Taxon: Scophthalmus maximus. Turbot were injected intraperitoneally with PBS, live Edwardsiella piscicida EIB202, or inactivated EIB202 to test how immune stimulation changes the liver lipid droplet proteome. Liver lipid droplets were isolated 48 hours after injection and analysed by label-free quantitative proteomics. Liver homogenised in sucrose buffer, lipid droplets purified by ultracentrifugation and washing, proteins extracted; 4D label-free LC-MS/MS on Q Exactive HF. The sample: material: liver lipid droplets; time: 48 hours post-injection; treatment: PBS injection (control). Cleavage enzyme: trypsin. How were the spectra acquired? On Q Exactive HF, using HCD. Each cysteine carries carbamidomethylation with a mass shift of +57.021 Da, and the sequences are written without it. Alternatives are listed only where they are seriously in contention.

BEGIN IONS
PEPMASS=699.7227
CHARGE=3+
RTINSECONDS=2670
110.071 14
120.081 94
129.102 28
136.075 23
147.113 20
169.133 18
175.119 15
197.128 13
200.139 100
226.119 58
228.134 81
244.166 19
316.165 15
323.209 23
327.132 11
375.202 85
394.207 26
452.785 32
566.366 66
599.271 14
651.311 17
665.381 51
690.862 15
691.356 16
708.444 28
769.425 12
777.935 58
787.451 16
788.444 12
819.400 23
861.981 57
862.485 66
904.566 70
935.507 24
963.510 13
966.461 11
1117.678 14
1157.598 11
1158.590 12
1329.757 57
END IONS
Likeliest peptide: NLFPAPQPN[Deamidated]NVPVAAPPKPK - fairly confident, 85%; alternatively NLFPAPQPNN[Deamidated]VPVAAPPKPK - doubtful, 10%
The peaks do not settle the modification site.
Modifications: deamidation on N9
Chemical formula: C98H153N25O26
Theoretical neutral mass: 2096.1419 Da
Precursor error: +2.1 ppm
Intensity explained: 85%
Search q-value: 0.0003
Neutral mass: 2096.146 Da
Residues whose order the peaks leave open: N1-L2, P4-A5, P6-Q7, P8-N9, N10-V11, P12-V13, P16-K18
Peak assignments (top candidate): 147.113 y1 | 244.166 y2 | 566.366 y5 | 708.444 y7 | 904.566 y9 | 452.785 y9^2 | 1117.678 y11 | 1329.757 y13 | 665.381 y13^2 | 777.935 y15^2 | 861.981 y17^2 | 935.507 y18^2 | 228.134 b2 | 375.202 b3 | 129.102 y1-H2O | 769.425 y15-NH3^2 | 200.139 a2 | 169.133 internal-VP-CO | 197.128 internal-VP | 226.119 internal-PQ | 316.165 internal-FPA | 323.209 internal-PPK | 327.132 internal-PN[Deamidated]N | 394.207 internal-PAPQ | 651.311 internal-PQPN[Deamidated]NV | 120.081 imm F | 862.485 y17^2+i